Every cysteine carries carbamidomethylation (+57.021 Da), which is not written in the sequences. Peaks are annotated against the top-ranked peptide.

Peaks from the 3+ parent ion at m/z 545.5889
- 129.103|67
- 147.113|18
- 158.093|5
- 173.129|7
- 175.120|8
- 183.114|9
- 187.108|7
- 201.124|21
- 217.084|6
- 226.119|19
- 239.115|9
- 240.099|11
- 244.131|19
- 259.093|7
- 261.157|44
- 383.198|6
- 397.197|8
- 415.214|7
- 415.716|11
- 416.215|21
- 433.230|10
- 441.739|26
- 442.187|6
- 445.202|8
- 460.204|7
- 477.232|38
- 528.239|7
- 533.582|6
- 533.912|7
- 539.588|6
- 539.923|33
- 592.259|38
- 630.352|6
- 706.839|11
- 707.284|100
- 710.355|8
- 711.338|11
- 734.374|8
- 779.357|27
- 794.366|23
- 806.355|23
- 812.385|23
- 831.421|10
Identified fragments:
147.113  y1 +K
261.157  y2 +N
477.232  y4 +SE
592.259  y5 +D
707.284  y6 +D
806.355  y7 +V
129.103  y1-H2O
244.131  y2-NH3
460.204  y4-NH3
445.202  y8-H2O^2
240.099  b2-NH3
710.355  b6-H2O
711.338  b6-NH3
812.385  b7-NH3
539.588  precursor-H2O^3
173.129  int TV-CO
183.114  int TV-H2O
201.124  int TV
217.084  int DT
Likeliest peptide: QQIKDDTVDDSENK
ID confidence: 0.90
Other candidates: none close
Modifications: none; Molecular formula: C65H107N19O30; Calculated mass: 1633.7431 Da; Mass error: +1.1 ppm; Share of listed intensity explained: 62%; Cleavages seen: 6 of 13; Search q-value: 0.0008; Taxon: Nezara viridula; Measured neutral mass: 1633.745 Da; Stretches of unproven order: Q1-T7, S11-E12

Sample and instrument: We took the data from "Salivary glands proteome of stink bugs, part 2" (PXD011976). The sample was obtained from Nezara viridula. Recorded for this sample: material: salivary glands; sex and stage: mature female; extract: soluble protein extract, trypsin digest. Proteins were proteolysed with trypsin. Instrument: Q Exactive Plus.